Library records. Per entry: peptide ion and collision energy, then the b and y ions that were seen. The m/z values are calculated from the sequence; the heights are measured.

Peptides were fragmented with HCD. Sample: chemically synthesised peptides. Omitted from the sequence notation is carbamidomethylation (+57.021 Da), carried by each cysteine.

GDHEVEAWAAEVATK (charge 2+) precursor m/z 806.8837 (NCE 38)
[147.113, 6699] = y1
[248.160, 4899] = y2
[310.115, 9999] = b3
[319.198, 4099] = y3
[418.266, 1999] = y4
[439.157, 9999] = b4
[498.215, 1200] = b9²⁺
[538.226, 3300] = b5
[547.309, 1200] = y5
[618.346, 1600] = y6
[667.268, 2700] = b6
[689.383, 1200] = y7
[738.305, 3701] = b7
[924.385, 1800] = b8
[995.422, 2600] = b9
[1066.459, 1600] = b10
[1075.542, 1000] = y10
[1195.501, 1100] = b11

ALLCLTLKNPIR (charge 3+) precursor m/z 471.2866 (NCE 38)
[175.119, 3200] = y1
[185.128, 3999] = b2
[193.132, 100] = y3²⁺
[288.203, 400] = y2
[298.213, 200] = b3
[314.200, 900] = y5²⁺
[370.742, 400] = y6²⁺
[385.256, 4399] = y3
[421.266, 1300] = y7²⁺
[457.281, 400] = b8²⁺
[477.808, 1100] = y8²⁺
[499.299, 6098] = y4
[514.302, 200] = b9²⁺
[557.824, 3100] = y9²⁺
[614.366, 1200] = y10²⁺
[627.394, 6801] = y5
[740.478, 5400] = y6
[841.525, 9999] = y7
[954.609, 5898] = y8
[1114.640, 1300] = y9

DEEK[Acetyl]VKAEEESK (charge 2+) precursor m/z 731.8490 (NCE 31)
[147.113, 3300] = y1
[234.145, 8398] = y2
[245.077, 3200] = b2
[363.187, 1000] = y3
[374.119, 1800] = b3
[492.230, 2400] = y4
[544.225, 6699] = b4
[545.293, 2900] = y9²⁺
[609.814, 6298] = y10²⁺
[621.273, 1800] = y5
[643.293, 2800] = b5
[674.336, 5200] = y11²⁺
[692.310, 6401] = y6
[820.405, 9999] = y7
[842.425, 1999] = b7
[919.473, 7499] = y8
[971.468, 1400] = b8
[1089.579, 2500] = y9
[1100.511, 1899] = b9
[1218.621, 1700] = y10
[1229.553, 2300] = b10

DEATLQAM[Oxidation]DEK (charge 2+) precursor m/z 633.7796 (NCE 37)
[147.113, 800] = y1
[245.077, 9999] = b2
[276.155, 1200] = y2
[316.114, 2199] = b3
[391.182, 1300] = y3
[417.162, 900] = b4
[538.218, 1300] = y4
[609.255, 2800] = y5
[737.313, 1400] = y6
[850.398, 1200] = y7
[951.445, 800] = y8
[1022.482, 400] = y9

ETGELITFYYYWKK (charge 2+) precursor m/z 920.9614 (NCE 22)
[147.113, 1400] = y1
[231.098, 500] = b2
[275.208, 1600] = y2
[288.119, 400] = b3
[417.162, 1899] = b4
[461.287, 1700] = y3
[530.246, 3798] = b5
[624.350, 1800] = y4
[643.330, 3899] = b6
[656.342, 300] = y9²⁺
[712.884, 1000] = y10²⁺
[744.377, 1500] = b7
[777.406, 500] = y11²⁺
[787.414, 1999] = y5
[805.916, 3501] = y12²⁺
[856.440, 1899] = y13²⁺
[891.446, 1200] = b8
[950.477, 3601] = y6
[1054.509, 600] = b9
[1097.546, 3798] = y7
[1198.593, 9999] = y8
[1217.573, 500] = b10
[1311.677, 4299] = y9
[1380.636, 500] = b11
[1424.761, 1700] = y10
[1566.715, 400] = b12
[1610.825, 400] = y12

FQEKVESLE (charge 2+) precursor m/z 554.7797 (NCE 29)
[148.060, 9999] = y1
[261.145, 2800] = y2
[276.134, 4799] = b2
[348.177, 500] = y3
[381.195, 200] = b6²⁺
[405.177, 1200] = b3
[424.711, 1100] = b7²⁺
[477.219, 300] = y4
[481.253, 700] = b8²⁺
[533.272, 500] = b4
[576.288, 300] = y5
[632.340, 1100] = b5
[704.383, 1200] = y6
[761.383, 1899] = b6
[833.425, 6801] = y7
[848.415, 4899] = b7
[961.499, 2800] = b8

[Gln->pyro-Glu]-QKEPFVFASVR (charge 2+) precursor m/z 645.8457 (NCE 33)
[175.119, 800] = y1
[240.134, 3000] = b2
[274.187, 300] = y2
[361.219, 900] = y3
[369.177, 3999] = b3
[432.257, 2199] = y4
[461.761, 2500] = y8²⁺
[466.230, 400] = b4
[579.325, 7997] = y5
[613.298, 700] = b5
[678.393, 4899] = y6
[712.366, 700] = b6
[825.462, 2700] = y7
[859.435, 100] = b7
[922.515, 9999] = y8
[1051.557, 1300] = y9

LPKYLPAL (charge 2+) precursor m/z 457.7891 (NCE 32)
[132.102, 9999] = y1
[203.139, 1899] = y2
[211.144, 1200] = b2
[300.192, 6899] = y3
[339.239, 1600] = b3
[356.723, 900] = b6²⁺
[392.242, 400] = b7²⁺
[401.247, 3100] = y7²⁺
[413.276, 1300] = y4
[502.302, 9301] = b4
[615.386, 7699] = b5
[704.434, 1700] = y6
[712.439, 500] = b6
[783.476, 4099] = b7
[801.487, 4899] = y7

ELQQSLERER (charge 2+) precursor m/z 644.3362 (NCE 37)
[175.119, 9999] = y1
[243.134, 2099] = b2
[304.162, 3000] = y2
[351.698, 500] = y5²⁺
[371.193, 1700] = b3
[395.214, 1100] = y6²⁺
[459.244, 1400] = y7²⁺
[460.263, 2800] = y3
[499.251, 400] = b4
[523.273, 3899] = y8²⁺
[579.815, 7997] = y9²⁺
[586.283, 600] = b5
[589.305, 800] = y4
[702.389, 900] = y5
[789.421, 2099] = y6
[828.410, 100] = b7
[917.480, 1400] = y7
[984.511, 1200] = b8
[1045.538, 800] = y8
[1113.553, 1800] = b9

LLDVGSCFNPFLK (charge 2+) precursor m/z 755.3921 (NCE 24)
[147.113, 1200] = y1
[227.175, 3899] = b2
[260.197, 700] = y2
[342.202, 8998] = b3
[407.265, 300] = y3
[441.271, 1999] = b4
[463.234, 200] = y7²⁺
[498.292, 900] = b5
[504.318, 3401] = y4
[506.750, 100] = y8²⁺
[535.260, 500] = y9²⁺
[584.795, 1100] = y10²⁺
[585.324, 200] = b6
[618.361, 1100] = y5
[642.308, 1400] = y11²⁺
[698.850, 800] = y12²⁺
[745.355, 300] = b7
[765.429, 1300] = y6
[892.423, 200] = b8
[925.460, 1700] = y7
[1006.466, 700] = b9
[1012.492, 2500] = y8
[1069.514, 9999] = y9
[1168.582, 2099] = y10
[1250.587, 200] = b11
[1283.609, 4699] = y11
[1363.672, 300] = b12
[1396.693, 200] = y12

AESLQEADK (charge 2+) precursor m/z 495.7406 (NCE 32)
[147.113, 1000] = y1
[201.087, 4099] = b2
[262.140, 900] = y2
[288.119, 800] = b3
[333.177, 1600] = y3
[462.219, 2300] = y4
[590.278, 2099] = y5
[703.362, 1700] = y6
[790.394, 9999] = y7
[919.437, 900] = y8

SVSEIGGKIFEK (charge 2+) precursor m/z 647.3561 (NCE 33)
[147.113, 1700] = y1
[187.108, 6401] = b2
[274.140, 1899] = b3
[276.155, 800] = y2
[389.727, 400] = y7²⁺
[403.182, 1800] = b4
[423.224, 2900] = y3
[446.269, 1999] = y8²⁺
[510.790, 400] = y9²⁺
[516.266, 300] = b5
[536.308, 1899] = y4
[554.306, 3601] = y10²⁺
[603.840, 300] = y11²⁺
[664.403, 600] = y5
[721.424, 1600] = y6
[758.404, 200] = b8
[778.446, 9999] = y7
[871.488, 400] = b9
[891.530, 4699] = y8
[1018.557, 200] = b10
[1020.572, 1300] = y9
[1107.604, 6098] = y10
[1147.599, 200] = b11

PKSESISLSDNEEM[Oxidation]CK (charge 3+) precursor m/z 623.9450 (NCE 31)
[147.113, 2553] = y1
[226.155, 2978] = b2
[307.143, 4043] = y2
[313.187, 1277] = b3
[321.676, 425] = b6²⁺
[365.193, 1701] = b7²⁺
[413.657, 638] = y6²⁺
[421.735, 638] = b8²⁺
[442.230, 1064] = b4
[454.179, 4255] = y3
[465.251, 213] = b9²⁺
[514.687, 425] = y8²⁺
[522.764, 1064] = b10²⁺
[529.262, 2553] = b5
[571.229, 213] = y9²⁺
[579.786, 213] = b11²⁺
[583.221, 5746] = y4
[642.346, 4680] = b6
[644.307, 213] = b12²⁺
[712.264, 4043] = y5
[729.378, 9999] = b7
[826.307, 5317] = y6
[842.462, 2340] = b8
[929.494, 638] = b9
[941.334, 4892] = y7
[1028.366, 9149] = y8
[1044.521, 1064] = b10
[1141.450, 1064] = y9
[1158.564, 425] = b11
[1228.482, 638] = y10